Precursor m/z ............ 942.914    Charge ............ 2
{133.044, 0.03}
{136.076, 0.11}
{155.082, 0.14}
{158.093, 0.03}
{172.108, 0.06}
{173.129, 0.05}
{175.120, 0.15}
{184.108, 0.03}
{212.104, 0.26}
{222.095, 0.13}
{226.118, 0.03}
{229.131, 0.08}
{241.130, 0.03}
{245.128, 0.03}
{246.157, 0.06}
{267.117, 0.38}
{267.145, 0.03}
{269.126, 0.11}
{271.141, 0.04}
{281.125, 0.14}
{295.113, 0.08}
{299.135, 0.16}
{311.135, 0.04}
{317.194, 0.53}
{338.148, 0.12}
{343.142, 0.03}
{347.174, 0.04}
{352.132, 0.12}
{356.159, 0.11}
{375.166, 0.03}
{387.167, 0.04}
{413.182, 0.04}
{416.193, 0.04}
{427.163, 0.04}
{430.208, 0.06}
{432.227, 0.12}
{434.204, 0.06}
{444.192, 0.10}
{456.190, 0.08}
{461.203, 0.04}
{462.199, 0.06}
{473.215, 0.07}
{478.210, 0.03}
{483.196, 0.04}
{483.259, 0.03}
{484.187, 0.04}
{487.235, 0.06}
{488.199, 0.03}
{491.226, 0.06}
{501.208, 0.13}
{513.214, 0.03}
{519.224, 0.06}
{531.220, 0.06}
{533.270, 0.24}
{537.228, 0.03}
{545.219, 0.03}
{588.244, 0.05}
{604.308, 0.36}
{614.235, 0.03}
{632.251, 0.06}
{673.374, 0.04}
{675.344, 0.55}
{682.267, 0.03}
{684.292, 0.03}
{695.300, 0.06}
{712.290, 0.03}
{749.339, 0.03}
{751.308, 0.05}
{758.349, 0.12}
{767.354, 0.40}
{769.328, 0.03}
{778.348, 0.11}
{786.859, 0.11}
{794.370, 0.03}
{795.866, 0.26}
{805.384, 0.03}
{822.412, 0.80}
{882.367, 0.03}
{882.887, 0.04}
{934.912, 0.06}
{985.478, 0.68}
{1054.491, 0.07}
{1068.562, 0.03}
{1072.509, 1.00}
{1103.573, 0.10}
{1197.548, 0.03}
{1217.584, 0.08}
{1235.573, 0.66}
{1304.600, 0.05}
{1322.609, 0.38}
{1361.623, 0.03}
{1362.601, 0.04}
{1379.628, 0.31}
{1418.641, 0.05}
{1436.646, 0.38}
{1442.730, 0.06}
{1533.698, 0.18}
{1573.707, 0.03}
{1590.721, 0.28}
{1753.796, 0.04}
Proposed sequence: MYGPGGSYSYFAATDAAR
Confidence: very high, 99%
Modifications: none; Share of listed intensity explained: 75%; Backbone bonds with an ion: 16 of 17; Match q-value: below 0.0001; Neutral mass: 1883.813 Da
Assigned peaks: 175.120: y1; 246.157: y2; 317.194: y3; 533.270: y5; 604.308: y6; 675.344: y7; 822.412: y8; 985.478: y9; 1072.509: y10; 1235.573: y11; 1322.609: y12; 1379.628: y13; 1436.646: y14; 1533.698: y15; 767.354: y15 2+; 1590.721: y16; 795.866: y16 2+; 1753.796: y17; 295.113: b2; 352.132: b3; 158.093: y1-NH3; 229.131: y2-NH3; 805.384: y8-NH3; 1054.491: y10-H2O; 1304.600: y12-H2O; 1361.623: y13-H2O; 1362.601: y13-NH3; 1418.641: y14-H2O; 758.349: y15-H2O 2+; 1573.707: y16-NH3; 786.859: y16-H2O 2+; 488.199: b5-H2O; 545.219: b6-H2O; 632.251: b7-H2O; 267.117: a2; 155.082: GP internal; 212.104: GPG internal; 269.126: GPGG internal; 299.135: PGGS internal; 375.166: YGPG internal; 462.199: PGGSY internal; 136.076: Imm-Y

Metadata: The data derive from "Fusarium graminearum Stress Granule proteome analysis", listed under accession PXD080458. Origin (species): Fusarium graminearum. Conditions of this sample: extract: stress granule-enriched fraction. Proteins were subjected to digestion with trypsin. Instrument of acquisition: Q Exactive.